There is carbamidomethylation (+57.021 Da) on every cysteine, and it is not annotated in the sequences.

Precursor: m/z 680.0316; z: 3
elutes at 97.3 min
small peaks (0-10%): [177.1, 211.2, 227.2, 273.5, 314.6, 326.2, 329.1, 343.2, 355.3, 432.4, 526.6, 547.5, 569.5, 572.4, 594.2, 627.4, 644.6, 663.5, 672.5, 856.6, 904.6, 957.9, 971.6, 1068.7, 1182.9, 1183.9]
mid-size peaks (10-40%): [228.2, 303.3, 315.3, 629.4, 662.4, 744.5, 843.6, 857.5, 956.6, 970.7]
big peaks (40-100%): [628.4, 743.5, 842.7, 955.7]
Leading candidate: KGDEIEAVILNIDPVEQR
Probability correct: 99%
Modified residues: none; Matched intensity: 70%; Backbone bonds with an ion: 7 of 17; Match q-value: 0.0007; Protein: Small ribosomal subunit protein bS1 (DR_1983, Q9RSY6); Precursor neutral mass: 2037.073 Da; Residues the ladder does not order: K1-E6, A7-V8, I12-D13, P14-V15, Q17-R18
Fragment ions:
ion	m/z
y2	303.3
y3	432.4
y5	628.4
y5 13C	629.4
a6	644.6
b6	672.5
y6 or b7	743.5
b8	842.7
b8 13C	843.6
y7	856.6
b9 or y17(2+)	955.7
y8	970.7
y8 13C	971.6
b10	1068.7
b11	1182.9
b11 13C	1183.9

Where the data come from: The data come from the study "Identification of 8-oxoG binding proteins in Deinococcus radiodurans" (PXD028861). Species: Deinococcus radiodurans R1 = ATCC 13939 = DSM 20539. Digestion of the proteins employed trypsin. Fragmented by HCD. Fragment tolerance: 0.5 m/z.